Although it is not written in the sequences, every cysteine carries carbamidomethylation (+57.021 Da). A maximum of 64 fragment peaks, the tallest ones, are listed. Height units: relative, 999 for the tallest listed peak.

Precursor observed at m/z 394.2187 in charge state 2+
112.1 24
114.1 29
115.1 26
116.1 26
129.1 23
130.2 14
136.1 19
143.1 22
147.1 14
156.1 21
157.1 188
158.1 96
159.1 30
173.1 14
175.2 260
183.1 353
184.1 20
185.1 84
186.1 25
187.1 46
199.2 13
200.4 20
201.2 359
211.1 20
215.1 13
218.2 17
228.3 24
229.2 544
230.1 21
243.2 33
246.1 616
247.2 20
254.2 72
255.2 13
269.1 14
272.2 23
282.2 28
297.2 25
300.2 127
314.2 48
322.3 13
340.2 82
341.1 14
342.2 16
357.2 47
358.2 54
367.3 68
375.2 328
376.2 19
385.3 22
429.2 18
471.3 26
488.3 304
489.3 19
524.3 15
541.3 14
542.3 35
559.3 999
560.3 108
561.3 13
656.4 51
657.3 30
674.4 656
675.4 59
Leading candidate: LDALEAR
Probability: 0.70
Next best: LDAIEAR (prob. 0.30)
Assigned peaks under the best match: y1 at 175.2, y2 at 246.1, y3 at 375.2, y4 at 488.3, y5 at 559.3, y6 at 674.4, b2 at 229.2, b3 at 300.2, y1-H2O at 157.1, y3-H2O at 357.2, y3-NH3 at 358.2, y4-NH3 at 471.3, y6-H2O at 656.4, b3-H2O at 282.2, a2 at 201.2, a3 at 272.2, y3 13C at 376.2, y4 13C at 489.3, y5 13C at 560.3, y6 13C at 675.4

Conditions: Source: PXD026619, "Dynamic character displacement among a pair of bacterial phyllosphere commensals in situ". Species in the dataset: Rhizobium sp. Leaf68 and Sphingomonas sp. Leaf257. The digesting enzyme was trypsin. Fragment spectra were generated by HCD and measured on Orbitrap Fusion. The fragment scans are low resolution (about ±0.5 m/z).